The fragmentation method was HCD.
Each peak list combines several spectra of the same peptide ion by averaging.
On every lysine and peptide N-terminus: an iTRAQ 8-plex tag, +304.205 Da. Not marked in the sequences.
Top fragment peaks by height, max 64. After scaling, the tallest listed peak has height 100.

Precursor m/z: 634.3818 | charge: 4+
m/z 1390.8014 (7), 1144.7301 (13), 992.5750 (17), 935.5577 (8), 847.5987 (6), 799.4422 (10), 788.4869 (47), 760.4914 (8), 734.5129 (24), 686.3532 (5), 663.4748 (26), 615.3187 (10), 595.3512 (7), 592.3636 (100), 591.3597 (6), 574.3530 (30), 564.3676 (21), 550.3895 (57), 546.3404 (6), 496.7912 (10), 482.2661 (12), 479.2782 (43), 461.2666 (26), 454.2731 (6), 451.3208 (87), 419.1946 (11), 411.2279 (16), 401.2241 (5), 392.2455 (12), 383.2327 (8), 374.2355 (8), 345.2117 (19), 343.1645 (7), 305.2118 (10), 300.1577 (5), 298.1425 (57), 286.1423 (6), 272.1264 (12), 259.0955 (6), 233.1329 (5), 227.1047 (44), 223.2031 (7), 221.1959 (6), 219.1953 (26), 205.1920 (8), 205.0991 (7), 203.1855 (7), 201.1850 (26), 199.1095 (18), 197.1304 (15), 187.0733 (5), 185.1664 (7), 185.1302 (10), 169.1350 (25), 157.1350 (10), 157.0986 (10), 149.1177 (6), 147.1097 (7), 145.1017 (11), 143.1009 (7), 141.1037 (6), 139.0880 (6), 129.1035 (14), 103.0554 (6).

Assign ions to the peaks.
451.32 (y1), 550.39 (y2), 663.47 (y3), 734.51 (y4), 847.60 (y5), 1144.73 (y8), 392.25 (b1), 479.28 (b2), 592.36 (b3), 788.49 (b5), 935.56 (b6), 992.58 (b7), 1390.80 (b11), 461.27 (b2-H2O), 574.35 (b3-H2O), 564.37 (a3), 760.49 (a5), 129.10 (GV-CO internal), 157.10 (GV internal), 157.14 (AL-CO internal), 169.14 (PV-CO internal), 185.13 (AL internal), 187.07 (DA internal), 197.13 (PV internal), 199.11 (PE-CO internal), 205.10 (FG internal), 227.10 (PE internal), 272.13 (GVD internal), 286.14 (VDA internal), 298.14 (PEA internal), 300.16 (DAL internal), 343.16 (GVDA internal), 401.22 (PVFG internal), 411.23 (ALPE internal), 419.19 (FGVD internal), 482.27 (PEALA internal), 595.35 (PEALAL internal), 615.32 (PVFGVD internal), 305.21 (intact tag)

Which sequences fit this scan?
* SSIPVFGVDALPEALALVK | 99%

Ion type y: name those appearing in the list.
y1, y2, y3, y4, y5 and y8.

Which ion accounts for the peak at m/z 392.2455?
The peak at m/z 392.2455 is the ion b1, which here means the first residue (S), charge 1+.

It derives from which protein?
D-galactose/methyl-galactoside binding periplasmic protein MglB (mglB, P0AEE5), residues 251 to 269.

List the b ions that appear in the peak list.
b1, b2, b3, b5, b6, b7 and b11.